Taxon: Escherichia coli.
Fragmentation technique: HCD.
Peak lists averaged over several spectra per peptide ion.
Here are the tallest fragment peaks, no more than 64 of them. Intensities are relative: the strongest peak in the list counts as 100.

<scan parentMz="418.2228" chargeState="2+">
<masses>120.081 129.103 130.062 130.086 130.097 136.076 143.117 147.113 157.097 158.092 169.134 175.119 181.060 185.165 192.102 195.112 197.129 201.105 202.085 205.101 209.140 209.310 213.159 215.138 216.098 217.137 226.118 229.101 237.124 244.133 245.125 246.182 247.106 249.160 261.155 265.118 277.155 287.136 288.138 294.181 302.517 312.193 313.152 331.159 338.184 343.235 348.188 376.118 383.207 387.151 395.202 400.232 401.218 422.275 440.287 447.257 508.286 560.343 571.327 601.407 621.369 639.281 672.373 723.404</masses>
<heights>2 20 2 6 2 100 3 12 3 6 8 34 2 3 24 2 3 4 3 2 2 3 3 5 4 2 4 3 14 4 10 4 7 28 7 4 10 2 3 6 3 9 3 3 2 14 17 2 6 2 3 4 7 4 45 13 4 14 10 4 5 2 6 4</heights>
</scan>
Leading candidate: YTMPPVK
Est. probability: 99%
Modifications: none | Intensity explained: 45% | Cleavages seen: 6 of 6 | Source protein: Cyclic di-GMP-binding protein (bcsB, P37652) | Position in protein: 418-424 | Species: Escherichia coli
Peak assignments: 147.11 is y1, 246.18 is y2, 343.24 is y3, 440.29 is y4, 571.33 is y5, 672.37 is y6, 265.12 is b2, 129.10 is y1-H2O, 130.09 is y1-NH3, 422.28 is y4-H2O, 247.11 is b2-H2O, 237.12 is a2, 294.18 is int(PPV), 136.08 is imm Y